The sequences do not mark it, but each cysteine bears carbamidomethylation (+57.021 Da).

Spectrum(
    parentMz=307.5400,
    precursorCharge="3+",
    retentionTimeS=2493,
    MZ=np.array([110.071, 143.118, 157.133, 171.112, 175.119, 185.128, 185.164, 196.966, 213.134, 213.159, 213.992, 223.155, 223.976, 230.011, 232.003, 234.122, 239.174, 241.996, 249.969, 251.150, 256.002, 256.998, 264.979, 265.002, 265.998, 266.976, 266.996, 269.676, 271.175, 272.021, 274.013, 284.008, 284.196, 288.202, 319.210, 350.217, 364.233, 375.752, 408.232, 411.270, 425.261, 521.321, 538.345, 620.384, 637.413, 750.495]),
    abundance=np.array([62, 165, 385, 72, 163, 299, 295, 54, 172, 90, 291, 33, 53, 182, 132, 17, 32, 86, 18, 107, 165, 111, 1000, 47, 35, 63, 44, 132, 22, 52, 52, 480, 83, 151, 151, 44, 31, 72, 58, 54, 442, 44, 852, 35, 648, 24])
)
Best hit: VALVLHLR
Confidence: confident, 99%
Calculated mass: 919.5967 Da
From protein: DNA-binding protein REPIN1 (REPIN1, Q9BWE0)
Location: 129-136
Matched peaks: 175.12 = y1 +R; 288.20 = y2 +L; 425.26 = y3 +H; 213.13 = y3^2; 538.35 = y4 +L; 269.68 = y4^2; 637.41 = y5 +V; 319.21 = y5^2; 750.50 = y6 +L; 375.75 = y6^2; 411.27 = y7^2 +A; 171.11 = b2 +VA; 284.20 = b3 +L; 271.18 = y2-NH3; 408.23 = y3-NH3; 521.32 = y4-NH3; 620.38 = y5-NH3; 143.12 = a2; 157.13 = AL-CO internal; 185.13 = AL internal; 185.16 = LV-CO internal; 213.16 = LV internal; 223.16 = LH-CO internal; 251.15 = LH internal; 350.22 = VLH internal; 364.23 = LHL internal; 110.07 = imm. H

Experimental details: The biological material was derived from Homo sapiens. Fragmentation | HCD.